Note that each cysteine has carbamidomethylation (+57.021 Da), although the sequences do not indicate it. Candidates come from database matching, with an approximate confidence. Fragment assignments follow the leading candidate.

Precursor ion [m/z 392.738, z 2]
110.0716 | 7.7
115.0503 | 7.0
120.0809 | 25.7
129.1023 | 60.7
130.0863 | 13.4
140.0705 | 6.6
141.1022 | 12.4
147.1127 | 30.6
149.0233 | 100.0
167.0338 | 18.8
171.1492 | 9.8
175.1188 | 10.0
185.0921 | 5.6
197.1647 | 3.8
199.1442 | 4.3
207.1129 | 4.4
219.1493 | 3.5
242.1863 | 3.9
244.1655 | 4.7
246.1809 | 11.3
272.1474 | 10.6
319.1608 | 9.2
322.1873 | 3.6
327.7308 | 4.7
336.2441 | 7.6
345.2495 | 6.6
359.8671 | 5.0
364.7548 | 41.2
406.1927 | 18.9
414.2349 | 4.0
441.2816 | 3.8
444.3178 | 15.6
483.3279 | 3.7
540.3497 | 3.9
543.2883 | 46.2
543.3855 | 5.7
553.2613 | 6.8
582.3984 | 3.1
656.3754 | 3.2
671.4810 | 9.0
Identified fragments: y1 175.1188, b2 242.1863, y5 2+ 272.1474, y5 543.2883, y6 656.3754
Top hit: KIPSSPR (moderate) / KLPSSPR (very weak)

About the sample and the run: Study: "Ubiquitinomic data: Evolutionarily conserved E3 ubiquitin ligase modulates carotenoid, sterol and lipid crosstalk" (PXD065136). Species: Phaffia rhodozyma. Experimental condition: strain: CBS 6938; material: cells; time: 12 h culture; extract: K-ε-GG ubiquitin remnant peptide enrichment. The sample was digested using trypsin. Acquired on Q Exactive HF-X with HCD.